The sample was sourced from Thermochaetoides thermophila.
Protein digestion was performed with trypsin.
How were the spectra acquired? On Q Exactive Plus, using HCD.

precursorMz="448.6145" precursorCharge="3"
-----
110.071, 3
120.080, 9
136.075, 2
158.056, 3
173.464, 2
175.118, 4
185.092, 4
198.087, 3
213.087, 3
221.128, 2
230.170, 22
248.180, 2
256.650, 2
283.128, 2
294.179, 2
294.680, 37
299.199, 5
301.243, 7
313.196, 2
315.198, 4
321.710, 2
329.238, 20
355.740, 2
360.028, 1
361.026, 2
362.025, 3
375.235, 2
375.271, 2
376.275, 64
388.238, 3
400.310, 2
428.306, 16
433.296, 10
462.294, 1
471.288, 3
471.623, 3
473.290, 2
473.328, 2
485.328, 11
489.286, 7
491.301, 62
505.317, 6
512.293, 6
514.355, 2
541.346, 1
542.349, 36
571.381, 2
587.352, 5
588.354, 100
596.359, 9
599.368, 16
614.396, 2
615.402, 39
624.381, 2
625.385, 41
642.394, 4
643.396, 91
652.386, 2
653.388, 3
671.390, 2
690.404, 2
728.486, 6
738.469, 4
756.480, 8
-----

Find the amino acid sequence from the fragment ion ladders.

Precursor m/z = 448.6145, charge = 3+, neutral mass = 1342.822 Da.

In the y series, reading runs from the C-terminus and begins at water plus a proton (19.018):
y1 376.275: +357.257 = K(+229.16)
y2 491.301: +115.026 = D
y3 588.354: +97.053 = P
How far from the last y ion to MH+? 755.47 = a gap of unknown composition

Beginning at a proton (1.007), read the b ions from the N-terminus:
b1 329.238: +328.231 = V with the terminal +229.16
b2 428.306: +99.068 = V
b3 485.328: +57.022 = G
b4 542.349: +57.021 = G
b5 643.396: +101.047 = T
b6 756.480: +113.084 = L/I
Remaining mass between the last b ion and MH+ - H2O: 569.34 = a gap of unknown composition

Peptide: (tmt)-VVGGTIPDK(tmt) | calculated mass: 1342.823 Da. The steps do not tell L from I, so the letters chosen there are not shown by the ladders.

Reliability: very strong
Fragment ions:
int(PD-CO) 185.092
int(PD) 213.087
intact tag 230.170
y3²⁺ 294.680
a1 301.243
b1 329.238
y1 376.275
a2 400.310
b2 428.306
y2-H2O 473.290
b3 485.328
y2 491.301
a4 514.355
b4 542.349
y3 588.354
a5 615.402
b5-H2O 625.385
b5 643.396
a6 728.486
b6-H2O 738.469
b6 756.480